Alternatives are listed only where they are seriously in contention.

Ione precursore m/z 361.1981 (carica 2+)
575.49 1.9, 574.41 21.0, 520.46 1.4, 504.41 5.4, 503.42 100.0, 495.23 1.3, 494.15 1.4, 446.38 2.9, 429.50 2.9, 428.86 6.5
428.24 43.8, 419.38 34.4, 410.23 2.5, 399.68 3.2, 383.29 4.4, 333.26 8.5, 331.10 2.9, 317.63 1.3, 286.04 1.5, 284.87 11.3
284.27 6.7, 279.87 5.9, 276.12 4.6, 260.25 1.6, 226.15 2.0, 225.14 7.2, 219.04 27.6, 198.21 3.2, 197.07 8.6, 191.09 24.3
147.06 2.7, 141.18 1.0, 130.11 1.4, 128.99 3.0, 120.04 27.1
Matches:
#1 FAGLGEK (prob. 0.99)
Modified residues: none
Chemical formula: C33H52N8O10
Theoretical neutral mass: 720.3806 Da
Precursor mass error: +1.4 ppm
Bond coverage: 4 of 6
From protein: Signal recognition particle protein (ffh, P37105)
Location: 273-279
Protein's organism: Bacillus subtilis
Precursor neutral mass: 720.382 Da
Order taken from the database: G3-L4, G5-E6
Fragment matches: 147.06 -> y(1) | 191.09 -> a(2) | 219.04 -> b(2) | 333.26 -> y(3) | 428.24 -> b(5)-18 | 503.42 -> y(5) | 504.41 -> y(5) iso1 | 574.41 -> y(6)

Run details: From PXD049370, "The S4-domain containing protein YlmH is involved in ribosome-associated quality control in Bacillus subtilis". Source organism: Bacillus subtilis subsp. subtilis str. 168. Experimental condition: strain: 168; material: cells; medium: LB; extract: anti-FLAG affinity pull-down, in-gel tryptic digest. Protease used: trypsin. Data acquired on Q Exactive Plus. Fragments were measured at unit resolution, so match them within 0.5 m/z.